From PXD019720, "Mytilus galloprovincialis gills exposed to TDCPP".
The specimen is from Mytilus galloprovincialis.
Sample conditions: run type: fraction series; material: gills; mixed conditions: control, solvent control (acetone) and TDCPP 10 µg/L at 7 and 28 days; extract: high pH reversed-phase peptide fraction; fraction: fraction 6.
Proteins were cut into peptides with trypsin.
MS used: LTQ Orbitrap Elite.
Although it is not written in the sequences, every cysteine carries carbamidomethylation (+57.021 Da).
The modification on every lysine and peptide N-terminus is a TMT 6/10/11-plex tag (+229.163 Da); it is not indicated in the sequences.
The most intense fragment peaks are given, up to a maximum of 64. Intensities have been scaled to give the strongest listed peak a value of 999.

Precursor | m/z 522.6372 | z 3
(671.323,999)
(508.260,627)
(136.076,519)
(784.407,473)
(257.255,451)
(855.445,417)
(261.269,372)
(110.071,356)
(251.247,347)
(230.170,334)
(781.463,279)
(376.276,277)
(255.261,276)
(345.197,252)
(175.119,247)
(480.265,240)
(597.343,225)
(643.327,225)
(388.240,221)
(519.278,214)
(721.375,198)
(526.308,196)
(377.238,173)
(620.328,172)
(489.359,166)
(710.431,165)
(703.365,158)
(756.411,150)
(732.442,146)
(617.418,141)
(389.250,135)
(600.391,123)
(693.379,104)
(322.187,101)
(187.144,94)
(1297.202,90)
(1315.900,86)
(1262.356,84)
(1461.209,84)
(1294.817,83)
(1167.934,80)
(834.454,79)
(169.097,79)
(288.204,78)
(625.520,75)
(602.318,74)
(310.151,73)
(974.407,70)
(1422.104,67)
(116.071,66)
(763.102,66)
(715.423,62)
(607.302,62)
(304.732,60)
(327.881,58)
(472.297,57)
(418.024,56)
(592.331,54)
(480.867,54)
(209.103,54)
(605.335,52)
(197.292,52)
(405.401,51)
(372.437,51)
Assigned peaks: cleaved tag at 230.170; y1 at 376.276; b2 at 388.240; b3 at 519.278; b5 at 721.375; b4 at 620.328; y2 at 489.359; b5-H2O at 703.365; y4 at 732.442; y3 at 617.418; y3-NH3 at 600.391; a5 at 693.379; b6 at 834.454; b4-H2O at 602.318; y4-NH3 at 715.423; a4 at 592.331
Best match: SAMTTLDQLK, 99%
PTMs: only the fixed ones | Calculated monoisotopic mass: 1564.8900 Da | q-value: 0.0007 | Protein match: Transaldolase (MGAL_10B014335, A0A8B6FQW6) | Location: 9-18 | Neutral mass: 1564.890 Da
Likely interfering peptide: DYYLALAHTIR, 3+, precursor 522.29. Ions: y1 at 175.119; y2 at 288.204; y3 at 389.250; b2 at 508.260; y4 at 526.308; y5 at 597.343; b3 at 671.323; y6 at 710.431; y7 at 781.463; b4 at 784.407; b5 at 855.445